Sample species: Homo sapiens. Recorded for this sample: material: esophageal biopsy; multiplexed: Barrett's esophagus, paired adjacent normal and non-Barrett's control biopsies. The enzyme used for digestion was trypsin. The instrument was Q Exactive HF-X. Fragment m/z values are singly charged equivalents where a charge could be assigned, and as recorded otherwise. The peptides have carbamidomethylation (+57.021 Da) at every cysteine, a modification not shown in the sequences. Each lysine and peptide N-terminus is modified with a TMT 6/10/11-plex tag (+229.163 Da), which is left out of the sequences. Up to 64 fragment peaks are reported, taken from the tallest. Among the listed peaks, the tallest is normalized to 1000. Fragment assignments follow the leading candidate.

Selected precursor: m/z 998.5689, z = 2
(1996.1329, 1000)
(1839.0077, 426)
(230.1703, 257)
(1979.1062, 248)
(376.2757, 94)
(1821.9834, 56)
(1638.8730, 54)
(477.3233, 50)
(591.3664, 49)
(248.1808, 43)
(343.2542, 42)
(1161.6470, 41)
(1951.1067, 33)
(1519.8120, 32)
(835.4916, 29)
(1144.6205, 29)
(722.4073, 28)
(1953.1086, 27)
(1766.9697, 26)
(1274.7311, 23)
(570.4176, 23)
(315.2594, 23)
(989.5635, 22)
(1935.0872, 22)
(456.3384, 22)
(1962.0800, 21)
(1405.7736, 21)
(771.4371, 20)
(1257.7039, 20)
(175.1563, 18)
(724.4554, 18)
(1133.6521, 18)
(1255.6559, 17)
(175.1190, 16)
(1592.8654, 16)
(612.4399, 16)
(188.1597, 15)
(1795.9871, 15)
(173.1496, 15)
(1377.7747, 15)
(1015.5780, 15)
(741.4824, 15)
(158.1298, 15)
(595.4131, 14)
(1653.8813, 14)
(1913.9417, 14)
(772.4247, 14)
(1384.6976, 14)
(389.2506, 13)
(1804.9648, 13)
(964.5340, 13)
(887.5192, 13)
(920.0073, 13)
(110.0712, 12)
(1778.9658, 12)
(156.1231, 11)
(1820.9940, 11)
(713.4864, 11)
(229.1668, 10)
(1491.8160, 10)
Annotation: y1 376.2757, y2 477.3233, y3 591.3664, y4 722.4073, y5 835.4916, y6 964.5340, y8 1255.6559, y9 1384.6976, y11 1653.8813, b1 343.2542, b2 456.3384, b3 612.4399, b4 741.4824, b7 1161.6470, b8 1274.7311, b9 1405.7736, b10 1519.8120, b3-17 595.4131, b4-17 724.4554, b5-17 887.5192, b6-17 1015.5780, b7-17 1144.6205, b8-17 1257.7039, a1 315.2594, a4 713.4864, a7 1133.6521, a9 1377.7747, a10 1491.8160, precursor-18^2 989.5635, precursor 1996.1329, whole tag 230.1703
Best match: LLREYQELMNTK
Match probability: 99%
Molecular formula: C83[13C]8H152N20[15N]2O25S
Error: +0.2 ppm
Intensity explained: 62%
Bonds covered: 10 of 11
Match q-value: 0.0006
Species: Homo sapiens
Observed mass: 1995.123 Da